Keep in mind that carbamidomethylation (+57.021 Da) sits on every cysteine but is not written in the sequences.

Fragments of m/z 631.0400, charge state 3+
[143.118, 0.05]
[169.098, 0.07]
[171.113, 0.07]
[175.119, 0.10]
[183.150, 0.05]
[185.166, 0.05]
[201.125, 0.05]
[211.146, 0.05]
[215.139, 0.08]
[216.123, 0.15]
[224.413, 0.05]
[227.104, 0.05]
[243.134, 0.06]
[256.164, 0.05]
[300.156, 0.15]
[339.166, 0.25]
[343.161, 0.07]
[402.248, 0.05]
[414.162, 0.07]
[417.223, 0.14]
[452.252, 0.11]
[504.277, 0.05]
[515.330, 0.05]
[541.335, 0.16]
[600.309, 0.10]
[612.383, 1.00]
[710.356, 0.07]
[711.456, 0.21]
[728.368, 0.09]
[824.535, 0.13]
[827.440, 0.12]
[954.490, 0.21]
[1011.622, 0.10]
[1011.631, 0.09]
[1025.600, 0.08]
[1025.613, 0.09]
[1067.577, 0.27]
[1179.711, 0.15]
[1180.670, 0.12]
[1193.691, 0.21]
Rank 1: KLEGLPNSDLIVPLVQR
Posterior probability: 99%
Other possibilities: none in contention
Molecular formula: C85H147N23O25
Bonds covered: 8 of 16
Source protein: Ribonuclease H (RNH1, Q04740)
Taxon: Saccharomyces cerevisiae
Measured neutral mass: 1890.098 Da
Fragment matches:
m/z 143.118: internal GL-CO
m/z 171.113: internal GL
m/z 175.119: y1
m/z 183.150: internal LP-CO
m/z 211.146: internal LP
m/z 215.139: internal LE-CO
m/z 243.134: internal LE
m/z 300.156: internal LEG
m/z 402.248: y3
m/z 414.162: internal PNSD
m/z 515.330: y4
m/z 541.335: b5
m/z 612.383: y5
m/z 711.456: y6
m/z 824.535: y7
m/z 954.490: b9
m/z 1067.577: b10
m/z 1180.670: b11

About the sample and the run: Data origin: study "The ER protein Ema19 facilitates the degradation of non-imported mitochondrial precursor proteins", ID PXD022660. The study covers Chlamydomonas reinhardtii and Saccharomyces cerevisiae. Sample conditions: material: cell lysate; medium: full medium with 2% glucose; extract: GFP-Trap co-immunoprecipitation, on-bead tryptic digest. The enzyme used for digestion was trypsin. Spectra from Q Exactive HF. Note that fragments of known charge are reported as if singly charged.